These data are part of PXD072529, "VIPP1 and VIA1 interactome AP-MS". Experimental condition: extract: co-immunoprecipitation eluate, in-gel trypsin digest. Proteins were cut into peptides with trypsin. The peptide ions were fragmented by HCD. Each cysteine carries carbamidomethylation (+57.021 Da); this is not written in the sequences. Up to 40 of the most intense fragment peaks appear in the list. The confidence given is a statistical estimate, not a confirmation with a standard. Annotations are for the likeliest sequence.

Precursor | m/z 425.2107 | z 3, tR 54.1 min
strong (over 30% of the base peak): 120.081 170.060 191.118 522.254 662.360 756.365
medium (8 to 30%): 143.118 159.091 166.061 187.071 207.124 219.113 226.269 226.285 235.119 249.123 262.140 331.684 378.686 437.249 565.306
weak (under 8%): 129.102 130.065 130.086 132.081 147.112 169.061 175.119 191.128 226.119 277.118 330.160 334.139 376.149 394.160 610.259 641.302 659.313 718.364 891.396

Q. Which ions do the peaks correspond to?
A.
- y1 +K, 147.112
- y2 +D, 262.140
- y4 +PY, 522.254
- y5 +H, 659.313
- y5++, 330.160
- y6 +P, 756.365
- y6++, 378.686
- b2 +AF, 219.113
- y1-H2O, 129.102
- y1-NH3, 130.086
- y5-H2O, 641.302
- a2, 191.118
- internal EG-H2O, 169.061
- internal EG, 187.071
- internal PH-CO, 207.124
- internal PH, 235.119
- internal FE-CO, 249.123
- internal FE, 277.118
- internal FEG, 334.139
- internal PYD, 376.149
- internal PHPYD, 610.259
- immonium F, 120.081

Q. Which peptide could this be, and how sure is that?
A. AFEGIPHPYDK (prob. 99%)

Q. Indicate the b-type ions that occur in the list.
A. b2.

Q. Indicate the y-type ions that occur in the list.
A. y1, y2, y4, y5 and y6.

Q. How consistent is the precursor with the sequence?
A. Calc. m/z 425.2119, error -2.8 ppm.